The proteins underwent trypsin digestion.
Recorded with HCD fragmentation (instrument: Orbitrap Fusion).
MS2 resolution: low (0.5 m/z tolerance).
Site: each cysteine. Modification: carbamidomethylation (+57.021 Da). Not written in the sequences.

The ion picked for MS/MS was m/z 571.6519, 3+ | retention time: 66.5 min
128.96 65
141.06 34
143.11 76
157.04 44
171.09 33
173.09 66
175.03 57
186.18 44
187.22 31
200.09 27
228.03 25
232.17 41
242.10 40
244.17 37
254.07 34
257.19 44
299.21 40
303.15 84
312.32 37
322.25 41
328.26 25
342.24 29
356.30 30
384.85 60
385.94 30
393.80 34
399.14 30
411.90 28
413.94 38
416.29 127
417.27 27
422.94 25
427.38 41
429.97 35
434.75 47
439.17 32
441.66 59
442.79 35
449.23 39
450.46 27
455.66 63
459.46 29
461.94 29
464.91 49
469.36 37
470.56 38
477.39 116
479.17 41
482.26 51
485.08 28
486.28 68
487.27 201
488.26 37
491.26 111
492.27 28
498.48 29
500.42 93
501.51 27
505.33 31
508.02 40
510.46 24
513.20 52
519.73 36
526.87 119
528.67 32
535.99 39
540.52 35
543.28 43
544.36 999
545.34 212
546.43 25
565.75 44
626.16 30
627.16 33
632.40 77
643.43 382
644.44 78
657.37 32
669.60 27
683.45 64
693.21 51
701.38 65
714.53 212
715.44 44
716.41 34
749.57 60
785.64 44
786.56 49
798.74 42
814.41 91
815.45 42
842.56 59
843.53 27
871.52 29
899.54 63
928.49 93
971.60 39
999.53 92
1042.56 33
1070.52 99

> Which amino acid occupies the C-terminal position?
That is arginine (R).

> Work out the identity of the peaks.
232.17 y2 +GR, 303.15 y3 +A, 416.29 y4 +L, 487.27 y5 +A, 544.36 y6 +G, 643.43 y7 +V, 714.53 y8 +A, 842.56 y10 +GA, 899.54 y11 +G, 173.09 b2 +GD, 543.28 b5 +RTL, 701.38 b7 +GT, 814.41 b8 +L, 871.52 b9 +G, 928.49 b10 +G, 999.53 b11 +A, 500.42 b11 2+, 1070.52 b12 +A, 491.26 b11-H2O 2+, 526.87 b12-H2O 2+, 417.27 y4 iso1, 488.26 y5 iso1, 545.34 y6 iso1, 644.44 y7 iso1, 715.44 y8 iso1, 815.45 b8 iso1, 843.53 y10 iso1

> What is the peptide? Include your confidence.
1) GDRTLGTLGGAAVGALAGR (confident, 99%)

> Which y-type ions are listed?
y2, y3, y4, y5, y6, y7, y8, y10 and y11.